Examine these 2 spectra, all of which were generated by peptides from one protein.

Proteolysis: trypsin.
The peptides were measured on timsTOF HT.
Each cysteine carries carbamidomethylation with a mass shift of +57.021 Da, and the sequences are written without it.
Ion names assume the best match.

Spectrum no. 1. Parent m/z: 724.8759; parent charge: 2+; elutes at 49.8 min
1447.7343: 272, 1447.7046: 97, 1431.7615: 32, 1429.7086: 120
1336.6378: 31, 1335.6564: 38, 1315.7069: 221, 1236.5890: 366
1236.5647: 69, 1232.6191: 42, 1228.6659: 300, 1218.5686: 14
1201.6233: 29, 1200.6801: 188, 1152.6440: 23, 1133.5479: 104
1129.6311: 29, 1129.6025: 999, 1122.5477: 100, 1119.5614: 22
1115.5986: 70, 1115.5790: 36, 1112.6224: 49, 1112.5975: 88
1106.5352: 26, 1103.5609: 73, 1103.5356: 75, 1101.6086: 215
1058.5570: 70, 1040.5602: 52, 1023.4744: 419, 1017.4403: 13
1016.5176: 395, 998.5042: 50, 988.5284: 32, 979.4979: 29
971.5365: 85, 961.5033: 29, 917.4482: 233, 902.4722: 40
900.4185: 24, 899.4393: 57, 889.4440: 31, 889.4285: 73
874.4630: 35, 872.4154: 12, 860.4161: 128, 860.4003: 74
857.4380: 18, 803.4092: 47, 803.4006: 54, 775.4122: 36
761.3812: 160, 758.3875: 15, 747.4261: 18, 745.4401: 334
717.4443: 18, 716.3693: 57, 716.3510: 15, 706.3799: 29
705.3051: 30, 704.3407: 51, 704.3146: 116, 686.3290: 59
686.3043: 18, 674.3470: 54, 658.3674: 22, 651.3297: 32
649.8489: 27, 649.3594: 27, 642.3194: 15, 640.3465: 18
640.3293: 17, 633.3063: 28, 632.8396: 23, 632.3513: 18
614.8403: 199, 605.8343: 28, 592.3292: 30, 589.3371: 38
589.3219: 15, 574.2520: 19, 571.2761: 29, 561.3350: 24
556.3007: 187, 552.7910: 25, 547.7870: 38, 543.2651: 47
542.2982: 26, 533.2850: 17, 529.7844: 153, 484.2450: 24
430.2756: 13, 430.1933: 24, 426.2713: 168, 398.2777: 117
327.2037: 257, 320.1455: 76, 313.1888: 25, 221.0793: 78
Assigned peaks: y2 = 221.0793, int VNV = 313.1888, y3 = 320.1455, b3 = 327.2037, a4 = 398.2777, b4 = 426.2713, int PESAV = 484.2450, b9++ = 529.7844, int NVYR = 533.2850, b10-H2O++ = 556.3007, int PESAVS = 571.2761, b5 = 589.3371, b11-H2O++ = 605.8343, b11++ = 614.8403, b12-H2O++ = 649.3594, b12-NH3++ = 649.8489, y7-H2O = 686.3043, y7 = 704.3146, p-NH3++ = 716.3510, a6 = 717.4443, b6 = 745.4401, y8 = 860.4161, b8 = 971.5365, y9 = 1023.4744, b9-H2O = 1040.5602, b9 = 1058.5570, a10 = 1101.6086, y10 = 1122.5477, b10 = 1129.6025, a11 = 1200.6801, y11-H2O = 1218.5686, b11 = 1228.6659, y11 = 1236.5890, b12 = 1315.7069, y12 = 1335.6564
Likeliest peptide: IVNVYRPESAVSD - almost certain, 99%

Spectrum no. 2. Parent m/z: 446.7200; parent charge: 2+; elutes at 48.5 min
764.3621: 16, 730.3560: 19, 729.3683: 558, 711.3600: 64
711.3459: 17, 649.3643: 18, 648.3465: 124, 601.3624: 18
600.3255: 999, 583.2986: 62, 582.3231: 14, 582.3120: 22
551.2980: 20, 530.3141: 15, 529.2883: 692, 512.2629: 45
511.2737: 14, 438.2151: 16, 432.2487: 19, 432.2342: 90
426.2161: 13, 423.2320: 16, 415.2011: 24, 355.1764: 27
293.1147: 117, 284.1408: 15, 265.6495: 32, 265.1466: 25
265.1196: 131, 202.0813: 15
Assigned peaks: a2 = 265.1196, y4++ = 265.1466, int PW = 284.1408, b2 = 293.1147, int APW = 355.1764, int APWA = 426.2161, y3 = 432.2342, y4-H2O = 511.2737, y4-NH3 = 512.2629, y4 = 529.2883, y5-NH3 = 583.2986, y5 = 600.3255, y6-H2O = 711.3600, y6 = 729.3683
Likeliest peptide: YEAPWAR - almost certain, 99%

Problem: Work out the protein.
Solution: Virion protein (A0A6M4B745, Pseudomonas phage).

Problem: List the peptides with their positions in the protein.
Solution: IVNVYRPESAVSD (43-55), YEAPWAR (101-107).

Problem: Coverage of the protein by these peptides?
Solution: The covered part amounts to 20 of 477 residues (4%).